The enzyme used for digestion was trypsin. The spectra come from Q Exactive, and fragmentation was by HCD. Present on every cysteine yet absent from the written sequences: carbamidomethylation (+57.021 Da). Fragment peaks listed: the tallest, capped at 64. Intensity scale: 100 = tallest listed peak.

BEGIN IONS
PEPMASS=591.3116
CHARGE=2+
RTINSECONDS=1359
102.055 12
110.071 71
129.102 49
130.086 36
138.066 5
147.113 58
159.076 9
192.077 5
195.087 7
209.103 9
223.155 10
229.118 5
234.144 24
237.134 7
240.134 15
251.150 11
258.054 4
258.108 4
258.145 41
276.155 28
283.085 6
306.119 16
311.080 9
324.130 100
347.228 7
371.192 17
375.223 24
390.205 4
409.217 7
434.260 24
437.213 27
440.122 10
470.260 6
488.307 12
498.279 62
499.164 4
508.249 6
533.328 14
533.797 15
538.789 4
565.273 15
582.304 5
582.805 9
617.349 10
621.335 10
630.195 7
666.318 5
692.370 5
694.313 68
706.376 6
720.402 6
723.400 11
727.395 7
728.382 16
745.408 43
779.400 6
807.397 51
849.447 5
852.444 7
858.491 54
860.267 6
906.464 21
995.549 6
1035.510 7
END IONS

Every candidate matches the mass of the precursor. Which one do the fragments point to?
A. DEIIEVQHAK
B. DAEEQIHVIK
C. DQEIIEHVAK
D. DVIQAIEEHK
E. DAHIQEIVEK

E, i.e. DAHIQEIVEK. b and y ions that find a matching peak: 3 for A, 5 for B, 3 for C, 3 for D and 17 for E.

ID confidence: 0.99
Fragment assignments:
ion	m/z
b_3	324.130
imm H	110.071
b_6	694.313
y_8 2+	498.279
y_1	147.113
y_7	858.491
b_7	807.397
y_1-H2O	129.102
y_6	745.408
y_2-H2O	258.145
y_1-NH3	130.086
y_2	276.155
b_4	437.213
y_3	375.223
b_8	906.464
internal-IQE	371.192
y_6-NH3	728.382
b_3-H2O	306.119
y_9 2+	533.797
b_5	565.273
imm E	102.055
y_4	488.307
internal-HI	251.150
y_5	617.349
internal-HI-CO	223.155
a_2	159.076
internal-AH	209.103
b_9	1035.510
y_6-H2O	727.395
a_4	409.217
internal-HIQE	508.249
internal-QEIV	470.260
a_7	779.400
y_8	995.549
a_6	666.318
parent-H2O 2+	582.304
internal-VE	229.118
internal-QE	258.108